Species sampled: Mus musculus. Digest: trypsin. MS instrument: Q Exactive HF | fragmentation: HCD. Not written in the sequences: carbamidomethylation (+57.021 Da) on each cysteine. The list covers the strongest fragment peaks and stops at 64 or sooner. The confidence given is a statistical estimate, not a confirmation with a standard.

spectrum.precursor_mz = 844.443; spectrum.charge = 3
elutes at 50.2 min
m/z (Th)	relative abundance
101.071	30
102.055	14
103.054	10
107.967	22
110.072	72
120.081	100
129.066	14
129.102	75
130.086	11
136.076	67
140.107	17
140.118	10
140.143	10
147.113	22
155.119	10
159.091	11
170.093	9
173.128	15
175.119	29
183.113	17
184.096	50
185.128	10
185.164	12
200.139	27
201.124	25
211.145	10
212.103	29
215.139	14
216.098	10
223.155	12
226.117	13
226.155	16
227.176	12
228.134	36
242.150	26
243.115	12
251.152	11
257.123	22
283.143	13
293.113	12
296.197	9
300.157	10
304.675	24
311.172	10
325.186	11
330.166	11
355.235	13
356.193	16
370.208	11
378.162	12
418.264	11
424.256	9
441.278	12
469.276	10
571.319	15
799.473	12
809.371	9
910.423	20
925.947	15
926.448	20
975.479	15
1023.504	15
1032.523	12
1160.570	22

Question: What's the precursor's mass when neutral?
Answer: It comes to 2530.307 Da, via (m/z − 1.00728) × 3.

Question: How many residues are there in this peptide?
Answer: The peptide is 22 residues long.

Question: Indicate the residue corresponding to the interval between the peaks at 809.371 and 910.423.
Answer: The spacing comes out at 101.052. That corresponds to threonine (T), residue mass 101.048.

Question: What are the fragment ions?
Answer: {"175.119": "y1 +R", "809.371": "y6", "910.423": "y7 +T", "1023.504": "y8 +L", "1160.570": "y9 +H", "925.947": "y14²⁺", "975.479": "y15²⁺ +V", "129.066": "b2 +GA", "228.134": "b3 +V", "356.193": "b5 +GA", "469.276": "b6 +L", "101.071": "a2", "200.139": "a3", "441.278": "a6", "242.150": "internal-GAL", "355.235": "internal-GALL", "378.162": "internal-VYD", "102.055": "imm E", "110.072": "imm H", "136.076": "imm Y", "926.448": "y14²⁺ 13C"}

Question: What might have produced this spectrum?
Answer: GAVGALLVYDIAK[+100.0160]HLTYENVER
Confidence: 99%